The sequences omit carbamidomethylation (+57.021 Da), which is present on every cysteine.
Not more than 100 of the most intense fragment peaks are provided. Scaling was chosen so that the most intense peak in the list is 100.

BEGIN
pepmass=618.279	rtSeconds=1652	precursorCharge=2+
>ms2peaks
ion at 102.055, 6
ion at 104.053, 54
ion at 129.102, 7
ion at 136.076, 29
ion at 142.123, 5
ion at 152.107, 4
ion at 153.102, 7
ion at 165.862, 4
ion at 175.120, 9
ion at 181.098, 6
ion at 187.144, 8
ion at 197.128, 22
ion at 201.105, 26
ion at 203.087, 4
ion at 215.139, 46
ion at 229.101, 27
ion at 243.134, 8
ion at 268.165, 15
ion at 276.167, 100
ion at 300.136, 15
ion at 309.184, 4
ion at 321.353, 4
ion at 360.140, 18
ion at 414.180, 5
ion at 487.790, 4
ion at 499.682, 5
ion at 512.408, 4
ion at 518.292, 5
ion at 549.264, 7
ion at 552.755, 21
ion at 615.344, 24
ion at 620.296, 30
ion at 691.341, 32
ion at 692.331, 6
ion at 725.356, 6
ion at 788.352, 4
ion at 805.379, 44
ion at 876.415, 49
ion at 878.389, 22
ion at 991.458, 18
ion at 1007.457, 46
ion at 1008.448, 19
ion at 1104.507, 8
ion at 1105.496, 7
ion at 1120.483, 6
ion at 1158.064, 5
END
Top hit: MPMANAASADTR (confident)
Formula: C48H82N16O18S2; Monoisotopic mass: 1234.5434 Da; Explained intensity: 62%; Cleavages seen: 9 of 11; Source protein: Multifunctional 2',3'-cyclic-nucleotide 2'-phosphodiesterase/3'-nucleotidase/5'-nucleotidase (PV946_19580, A0AAP3YIN0); Protein positions: 1253-1264; Protein's organism: Bacillus amyloliquefaciens; Precursor neutral mass: 1234.543 Da
Peaks accounted for:
ion	m/z
imm(M)	104.053
y1	175.120
a2	201.105
int. MA	203.087
b2	229.101
y2	276.167
int. PMA	300.136
b3	360.140
int. PMAN	414.180
y5	549.264
y11++	552.755
y6	620.296
y7	691.341
y8-NH3	788.352
y8	805.379
y9	876.415
y10	1007.457
y11	1104.507

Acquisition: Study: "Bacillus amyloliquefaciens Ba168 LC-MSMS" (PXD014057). Biological source: Bacillus amyloliquefaciens. The sample: strain: Ba168 (CGMCC 6462); material: culture supernatant proteins; medium: inorganic nitrogen medium (glucose, ammonium sulfate); time: 72 h; extract: ammonium sulfate precipitate, tryptic digest. The sample was digested using trypsin. Acquired on Q Exactive.